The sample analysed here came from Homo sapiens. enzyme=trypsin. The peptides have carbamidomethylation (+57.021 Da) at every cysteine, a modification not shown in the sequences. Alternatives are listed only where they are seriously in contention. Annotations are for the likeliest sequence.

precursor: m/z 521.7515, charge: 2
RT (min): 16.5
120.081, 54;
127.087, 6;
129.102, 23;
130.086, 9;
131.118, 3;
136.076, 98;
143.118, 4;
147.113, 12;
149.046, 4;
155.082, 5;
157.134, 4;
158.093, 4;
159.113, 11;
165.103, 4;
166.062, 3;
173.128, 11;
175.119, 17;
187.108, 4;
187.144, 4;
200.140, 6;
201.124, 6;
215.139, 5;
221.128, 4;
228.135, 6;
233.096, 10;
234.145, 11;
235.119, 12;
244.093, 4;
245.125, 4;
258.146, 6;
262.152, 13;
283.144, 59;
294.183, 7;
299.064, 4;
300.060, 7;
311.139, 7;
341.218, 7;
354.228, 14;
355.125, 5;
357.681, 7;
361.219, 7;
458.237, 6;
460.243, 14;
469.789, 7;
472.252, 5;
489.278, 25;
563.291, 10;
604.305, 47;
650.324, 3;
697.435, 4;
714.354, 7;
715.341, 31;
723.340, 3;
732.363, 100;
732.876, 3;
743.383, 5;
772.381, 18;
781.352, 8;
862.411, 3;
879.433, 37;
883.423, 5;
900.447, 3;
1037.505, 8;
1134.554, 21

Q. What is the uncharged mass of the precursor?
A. Using (m/z − 1.00728) × 2, the mass is 1041.488 Da.

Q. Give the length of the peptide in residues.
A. It has 8 residues.

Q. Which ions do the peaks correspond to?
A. y1 (175.119), y2 (262.152), y3 (361.219), y4 (489.278), y5 (604.305), y6 (732.363), y7 (879.433), b2 (311.139), b6 (781.352), y1-NH3 (158.093), y2-NH3 (245.125), y4-NH3 (472.252), y6-H2O (714.354), y6-NH3 (715.341), y6-H2O++ (357.681), y7-NH3 (862.411), a2 (283.144), int(QV-CO) (200.140), int(QV) (228.135), int(QD) (244.093), Imm-F (120.081), Imm-Y (136.076)

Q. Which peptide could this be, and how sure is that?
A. YFQDQVSR
Assignment confidence: secure
Probable second peptide in the scan: VSLEPHQGPGTPESK, charge 3, m/z 521.60; its peaks: y1 (147.113), b2 (187.108), y2 (234.145), y4 (460.243), y8 (772.381), y9 (900.447), y10 (1037.505), y11 (1134.554)